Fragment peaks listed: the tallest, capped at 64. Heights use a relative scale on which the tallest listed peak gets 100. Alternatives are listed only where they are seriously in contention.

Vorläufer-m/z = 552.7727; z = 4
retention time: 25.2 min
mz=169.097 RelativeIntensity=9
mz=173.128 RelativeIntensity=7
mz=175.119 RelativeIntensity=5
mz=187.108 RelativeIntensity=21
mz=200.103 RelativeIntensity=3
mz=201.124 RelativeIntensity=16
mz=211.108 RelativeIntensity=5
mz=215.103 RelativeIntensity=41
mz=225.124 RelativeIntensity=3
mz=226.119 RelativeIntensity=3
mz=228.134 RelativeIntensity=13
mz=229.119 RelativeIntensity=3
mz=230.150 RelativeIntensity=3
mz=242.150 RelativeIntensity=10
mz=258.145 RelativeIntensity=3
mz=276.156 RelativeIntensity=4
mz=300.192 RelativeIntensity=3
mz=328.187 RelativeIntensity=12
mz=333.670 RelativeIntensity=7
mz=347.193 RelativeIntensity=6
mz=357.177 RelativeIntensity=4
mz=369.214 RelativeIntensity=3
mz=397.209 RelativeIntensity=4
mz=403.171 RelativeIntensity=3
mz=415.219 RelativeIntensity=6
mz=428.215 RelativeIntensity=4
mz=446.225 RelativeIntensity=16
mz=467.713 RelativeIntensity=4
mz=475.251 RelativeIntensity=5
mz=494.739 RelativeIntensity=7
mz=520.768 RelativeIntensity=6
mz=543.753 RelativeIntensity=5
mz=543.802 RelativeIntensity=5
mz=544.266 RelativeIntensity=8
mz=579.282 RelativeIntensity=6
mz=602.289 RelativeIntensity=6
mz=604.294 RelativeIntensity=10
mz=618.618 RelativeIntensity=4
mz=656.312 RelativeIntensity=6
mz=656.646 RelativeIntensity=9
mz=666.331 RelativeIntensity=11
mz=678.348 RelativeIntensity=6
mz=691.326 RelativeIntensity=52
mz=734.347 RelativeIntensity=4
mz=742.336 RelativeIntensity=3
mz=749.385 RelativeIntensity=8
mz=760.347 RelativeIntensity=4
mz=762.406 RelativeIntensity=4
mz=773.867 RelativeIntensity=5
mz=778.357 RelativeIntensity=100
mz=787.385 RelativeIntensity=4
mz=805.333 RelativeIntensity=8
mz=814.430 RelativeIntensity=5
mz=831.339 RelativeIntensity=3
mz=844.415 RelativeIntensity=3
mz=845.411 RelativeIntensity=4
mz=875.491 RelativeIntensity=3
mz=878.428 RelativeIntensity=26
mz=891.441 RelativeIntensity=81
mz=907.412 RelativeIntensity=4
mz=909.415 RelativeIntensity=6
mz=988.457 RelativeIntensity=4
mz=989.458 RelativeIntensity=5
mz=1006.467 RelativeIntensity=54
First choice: LQLSSDKEQNGVQDPQHER (0.90)
Mods: none
Formula: C90H146N30O35
Calculated mass: 2207.0567 Da
Mass error: +2.3 ppm
Matched intensity: 9%
Backbone bonds with an ion: 5 of 18
Protein: Platelet-derived growth factor C (Pdgfc, A0A8C2QGW9)
Position in protein: 30-48
Taxon: Cricetulus griseus
Observed mass: 2207.062 Da
Order not fixed by the main ion series: L1-Q2, S4-V12, Q13-D14, P15-E18
What each peak is:
mz=169.097 RelativeIntensity=9 ion=n/a
mz=173.128 RelativeIntensity=7 ion=n/a
mz=175.119 RelativeIntensity=5 ion=y(1)
mz=187.108 RelativeIntensity=21 ion=n/a
mz=200.103 RelativeIntensity=3 ion=n/a
mz=201.124 RelativeIntensity=16 ion=n/a
mz=211.108 RelativeIntensity=5 ion=n/a
mz=215.103 RelativeIntensity=41 ion=n/a
mz=225.124 RelativeIntensity=3 ion=b(2)-NH3
mz=226.119 RelativeIntensity=3 ion=n/a
mz=228.134 RelativeIntensity=13 ion=n/a
mz=229.119 RelativeIntensity=3 ion=n/a
mz=230.150 RelativeIntensity=3 ion=n/a
mz=242.150 RelativeIntensity=10 ion=b(2)
mz=258.145 RelativeIntensity=3 ion=n/a
mz=276.156 RelativeIntensity=4 ion=n/a
mz=300.192 RelativeIntensity=3 ion=n/a
mz=328.187 RelativeIntensity=12 ion=n/a
mz=333.670 RelativeIntensity=7 ion=y(5)++
mz=347.193 RelativeIntensity=6 ion=n/a
mz=357.177 RelativeIntensity=4 ion=n/a
mz=369.214 RelativeIntensity=3 ion=n/a
mz=397.209 RelativeIntensity=4 ion=n/a
mz=403.171 RelativeIntensity=3 ion=n/a
mz=415.219 RelativeIntensity=6 ion=n/a
mz=428.215 RelativeIntensity=4 ion=n/a
mz=446.225 RelativeIntensity=16 ion=n/a
mz=467.713 RelativeIntensity=4 ion=n/a
mz=475.251 RelativeIntensity=5 ion=n/a
mz=494.739 RelativeIntensity=7 ion=n/a
mz=520.768 RelativeIntensity=6 ion=n/a
mz=543.753 RelativeIntensity=5 ion=n/a
mz=543.802 RelativeIntensity=5 ion=n/a
mz=544.266 RelativeIntensity=8 ion=n/a
mz=579.282 RelativeIntensity=6 ion=n/a
mz=602.289 RelativeIntensity=6 ion=n/a
mz=604.294 RelativeIntensity=10 ion=n/a
mz=618.618 RelativeIntensity=4 ion=y(16)+++
mz=656.312 RelativeIntensity=6 ion=y(17)+++
mz=656.646 RelativeIntensity=9 ion=y(17)+++ isotope
mz=666.331 RelativeIntensity=11 ion=y(5)
mz=678.348 RelativeIntensity=6 ion=n/a
mz=691.326 RelativeIntensity=52 ion=n/a
mz=734.347 RelativeIntensity=4 ion=n/a
mz=742.336 RelativeIntensity=3 ion=n/a
mz=749.385 RelativeIntensity=8 ion=n/a
mz=760.347 RelativeIntensity=4 ion=n/a
mz=762.406 RelativeIntensity=4 ion=n/a
mz=773.867 RelativeIntensity=5 ion=y(13)-H2O++
mz=778.357 RelativeIntensity=100 ion=n/a
mz=787.385 RelativeIntensity=4 ion=n/a
mz=805.333 RelativeIntensity=8 ion=n/a
mz=814.430 RelativeIntensity=5 ion=n/a
mz=831.339 RelativeIntensity=3 ion=n/a
mz=844.415 RelativeIntensity=3 ion=n/a
mz=845.411 RelativeIntensity=4 ion=n/a
mz=875.491 RelativeIntensity=3 ion=n/a
mz=878.428 RelativeIntensity=26 ion=n/a
mz=891.441 RelativeIntensity=81 ion=n/a
mz=907.412 RelativeIntensity=4 ion=n/a
mz=909.415 RelativeIntensity=6 ion=y(7)
mz=988.457 RelativeIntensity=4 ion=n/a
mz=989.458 RelativeIntensity=5 ion=n/a
mz=1006.467 RelativeIntensity=54 ion=n/a
Another precursor seems to contribute: VDLSSEQAEK (2+, m/z 553.27): 215.10: b(2), 276.16: y(2), 328.19: b(3), 347.19: y(3), 415.22: b(4), 475.25: y(4), 604.29: y(5), 691.33: y(6), 778.36: y(7), 891.44: y(8), 1006.47: y(9)

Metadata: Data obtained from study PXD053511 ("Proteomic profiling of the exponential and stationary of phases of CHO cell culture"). The sample analysed here came from Cricetulus griseus. Sample conditions: strain: CHO-K1GS (non-antibody producing); material: cell pellet; medium: CD FortiCHO with 4 mM L-glutamine; treatment: cycloheximide before harvest; dose: 100 µg/ml for 5 min; time: 96 h (exponential phase). Digestion: trypsin. Spectra were acquired by HCD fragmentation; the instrument was Orbitrap Eclipse.